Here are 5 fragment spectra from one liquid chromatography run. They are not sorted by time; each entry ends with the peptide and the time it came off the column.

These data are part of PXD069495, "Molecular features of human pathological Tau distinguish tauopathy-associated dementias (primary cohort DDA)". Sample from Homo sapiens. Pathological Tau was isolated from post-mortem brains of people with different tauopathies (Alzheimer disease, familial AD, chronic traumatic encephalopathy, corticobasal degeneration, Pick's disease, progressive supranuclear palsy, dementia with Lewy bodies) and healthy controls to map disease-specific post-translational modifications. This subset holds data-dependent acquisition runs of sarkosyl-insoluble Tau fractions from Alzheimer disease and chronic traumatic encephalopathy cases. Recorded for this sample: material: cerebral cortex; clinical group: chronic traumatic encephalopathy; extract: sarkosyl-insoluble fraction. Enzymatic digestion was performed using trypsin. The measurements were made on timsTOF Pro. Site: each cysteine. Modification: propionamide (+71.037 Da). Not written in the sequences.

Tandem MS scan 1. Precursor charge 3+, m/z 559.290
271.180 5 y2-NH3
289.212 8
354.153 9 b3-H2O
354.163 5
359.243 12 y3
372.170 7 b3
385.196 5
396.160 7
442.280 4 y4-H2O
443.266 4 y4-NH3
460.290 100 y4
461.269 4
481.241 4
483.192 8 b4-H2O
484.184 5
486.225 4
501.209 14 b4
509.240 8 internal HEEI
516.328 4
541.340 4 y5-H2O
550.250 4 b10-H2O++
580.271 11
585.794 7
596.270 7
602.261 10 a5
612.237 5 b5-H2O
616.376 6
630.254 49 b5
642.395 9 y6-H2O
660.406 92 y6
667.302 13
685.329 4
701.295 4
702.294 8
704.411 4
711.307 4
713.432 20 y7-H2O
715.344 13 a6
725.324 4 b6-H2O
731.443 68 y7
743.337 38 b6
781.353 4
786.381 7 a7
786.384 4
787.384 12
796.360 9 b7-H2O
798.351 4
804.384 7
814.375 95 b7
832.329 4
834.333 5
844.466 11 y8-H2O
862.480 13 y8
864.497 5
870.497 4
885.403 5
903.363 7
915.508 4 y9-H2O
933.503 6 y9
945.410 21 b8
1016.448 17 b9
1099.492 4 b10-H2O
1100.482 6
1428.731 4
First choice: FSHEEIAMATVTALR
Est. probability: 0.99
Retention time: 60.4 min

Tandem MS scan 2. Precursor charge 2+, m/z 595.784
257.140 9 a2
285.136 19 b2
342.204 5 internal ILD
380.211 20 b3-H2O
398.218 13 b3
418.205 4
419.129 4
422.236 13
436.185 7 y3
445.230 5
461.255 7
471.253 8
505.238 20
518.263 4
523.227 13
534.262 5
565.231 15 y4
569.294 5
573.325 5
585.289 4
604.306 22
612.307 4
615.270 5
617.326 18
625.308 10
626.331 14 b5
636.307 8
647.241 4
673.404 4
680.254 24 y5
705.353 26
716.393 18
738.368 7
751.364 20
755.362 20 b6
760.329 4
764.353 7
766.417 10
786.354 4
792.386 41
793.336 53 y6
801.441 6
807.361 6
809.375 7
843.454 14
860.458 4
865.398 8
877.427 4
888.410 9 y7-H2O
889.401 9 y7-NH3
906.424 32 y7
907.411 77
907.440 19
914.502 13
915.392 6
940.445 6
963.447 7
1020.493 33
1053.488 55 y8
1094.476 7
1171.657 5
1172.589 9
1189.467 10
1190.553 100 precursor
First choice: HFILDECDK
Est. probability: 0.99
Retention time: 34.3 min

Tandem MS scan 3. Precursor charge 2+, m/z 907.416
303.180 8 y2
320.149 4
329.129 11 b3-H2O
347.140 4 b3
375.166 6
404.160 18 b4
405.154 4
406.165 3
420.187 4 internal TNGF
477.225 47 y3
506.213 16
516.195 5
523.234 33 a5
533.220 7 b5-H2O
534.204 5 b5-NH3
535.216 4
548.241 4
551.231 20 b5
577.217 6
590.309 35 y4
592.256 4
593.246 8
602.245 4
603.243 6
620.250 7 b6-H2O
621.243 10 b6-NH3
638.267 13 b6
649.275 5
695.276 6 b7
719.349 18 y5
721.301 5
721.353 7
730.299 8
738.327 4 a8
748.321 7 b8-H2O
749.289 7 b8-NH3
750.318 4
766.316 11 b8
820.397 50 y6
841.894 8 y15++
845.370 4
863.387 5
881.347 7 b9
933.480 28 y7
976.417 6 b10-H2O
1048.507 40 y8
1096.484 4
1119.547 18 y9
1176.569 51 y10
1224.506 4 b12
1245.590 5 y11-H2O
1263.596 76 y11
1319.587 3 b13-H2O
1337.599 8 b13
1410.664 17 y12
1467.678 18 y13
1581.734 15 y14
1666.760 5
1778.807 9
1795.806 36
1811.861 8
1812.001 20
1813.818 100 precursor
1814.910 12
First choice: MTNGFSGADLTEICQR
Est. probability: 0.99
Retention time: 60.1 min

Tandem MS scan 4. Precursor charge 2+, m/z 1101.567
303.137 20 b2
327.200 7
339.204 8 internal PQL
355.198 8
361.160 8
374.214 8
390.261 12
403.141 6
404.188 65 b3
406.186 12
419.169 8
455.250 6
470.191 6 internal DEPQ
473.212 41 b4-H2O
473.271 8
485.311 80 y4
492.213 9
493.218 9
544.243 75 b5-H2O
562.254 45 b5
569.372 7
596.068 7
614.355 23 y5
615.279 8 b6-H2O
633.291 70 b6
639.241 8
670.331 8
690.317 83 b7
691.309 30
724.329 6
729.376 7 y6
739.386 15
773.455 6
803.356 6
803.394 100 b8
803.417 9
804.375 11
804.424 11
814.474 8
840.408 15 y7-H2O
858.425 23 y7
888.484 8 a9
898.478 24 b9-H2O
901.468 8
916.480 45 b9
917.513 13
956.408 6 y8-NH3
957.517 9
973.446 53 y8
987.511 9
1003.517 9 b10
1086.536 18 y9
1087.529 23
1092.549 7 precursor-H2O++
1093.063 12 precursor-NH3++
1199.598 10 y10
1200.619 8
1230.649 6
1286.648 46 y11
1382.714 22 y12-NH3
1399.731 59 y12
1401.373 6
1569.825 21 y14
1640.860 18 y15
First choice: [Acetyl]-M[Oxidation]ITSAAGIISLLDEDEPQLK
Est. probability: 0.99
Retention time: 101.2 min

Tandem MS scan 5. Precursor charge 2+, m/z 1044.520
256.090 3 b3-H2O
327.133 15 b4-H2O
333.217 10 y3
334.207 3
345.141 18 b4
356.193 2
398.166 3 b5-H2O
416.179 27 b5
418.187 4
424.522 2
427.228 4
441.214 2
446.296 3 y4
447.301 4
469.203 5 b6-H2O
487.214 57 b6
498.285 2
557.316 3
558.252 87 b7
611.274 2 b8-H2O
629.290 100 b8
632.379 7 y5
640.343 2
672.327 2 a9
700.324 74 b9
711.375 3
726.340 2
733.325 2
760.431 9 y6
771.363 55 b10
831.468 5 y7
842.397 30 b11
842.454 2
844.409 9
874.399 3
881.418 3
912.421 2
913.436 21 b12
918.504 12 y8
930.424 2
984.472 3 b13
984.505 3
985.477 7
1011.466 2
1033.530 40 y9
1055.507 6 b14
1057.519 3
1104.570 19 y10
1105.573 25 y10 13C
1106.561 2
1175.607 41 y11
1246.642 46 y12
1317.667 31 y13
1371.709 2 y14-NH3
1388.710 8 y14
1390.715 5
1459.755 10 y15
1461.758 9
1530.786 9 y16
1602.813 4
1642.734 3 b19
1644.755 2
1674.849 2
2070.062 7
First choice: [Acetyl]-GSSAAAAAAAAAAADSAQWLSVK
Est. probability: 0.99
Retention time: 96.9 min